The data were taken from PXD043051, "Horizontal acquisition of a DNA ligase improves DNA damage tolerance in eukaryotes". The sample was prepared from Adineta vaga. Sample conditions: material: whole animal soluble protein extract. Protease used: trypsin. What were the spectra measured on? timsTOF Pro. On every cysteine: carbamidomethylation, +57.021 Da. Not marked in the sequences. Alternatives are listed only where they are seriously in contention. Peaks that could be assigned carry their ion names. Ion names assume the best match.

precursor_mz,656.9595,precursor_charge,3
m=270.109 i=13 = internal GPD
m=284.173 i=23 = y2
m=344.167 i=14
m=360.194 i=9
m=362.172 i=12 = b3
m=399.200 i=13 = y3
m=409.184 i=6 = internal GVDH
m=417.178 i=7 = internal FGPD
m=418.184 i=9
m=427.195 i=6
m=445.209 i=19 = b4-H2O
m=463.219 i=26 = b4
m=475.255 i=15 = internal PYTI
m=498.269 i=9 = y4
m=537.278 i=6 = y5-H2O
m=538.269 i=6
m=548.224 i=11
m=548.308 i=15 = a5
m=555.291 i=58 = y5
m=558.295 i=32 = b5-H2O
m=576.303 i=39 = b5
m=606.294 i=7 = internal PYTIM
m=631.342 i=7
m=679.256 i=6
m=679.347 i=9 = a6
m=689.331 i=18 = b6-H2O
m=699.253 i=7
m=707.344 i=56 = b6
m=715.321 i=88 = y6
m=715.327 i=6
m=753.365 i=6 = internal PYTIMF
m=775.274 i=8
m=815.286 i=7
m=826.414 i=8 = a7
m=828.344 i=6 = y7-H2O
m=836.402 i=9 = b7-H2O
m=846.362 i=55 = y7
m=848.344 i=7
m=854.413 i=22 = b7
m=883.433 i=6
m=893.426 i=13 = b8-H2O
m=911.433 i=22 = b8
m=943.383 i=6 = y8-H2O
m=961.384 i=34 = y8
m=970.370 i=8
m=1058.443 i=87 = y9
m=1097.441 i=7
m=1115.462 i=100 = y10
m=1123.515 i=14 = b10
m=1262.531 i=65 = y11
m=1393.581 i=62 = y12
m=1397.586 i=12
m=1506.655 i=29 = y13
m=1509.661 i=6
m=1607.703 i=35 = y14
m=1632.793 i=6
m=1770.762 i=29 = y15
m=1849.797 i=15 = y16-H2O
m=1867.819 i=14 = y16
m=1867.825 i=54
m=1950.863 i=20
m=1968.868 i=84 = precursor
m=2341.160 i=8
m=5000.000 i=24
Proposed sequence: TPYTIMFGPDMCGVDHK, 99%
Chemical formula: C86H129N21O26S3 | Calculated mass: 1967.8580 Da | Neutral mass: 1967.857 Da | Residues the ladder does not order: H16-K17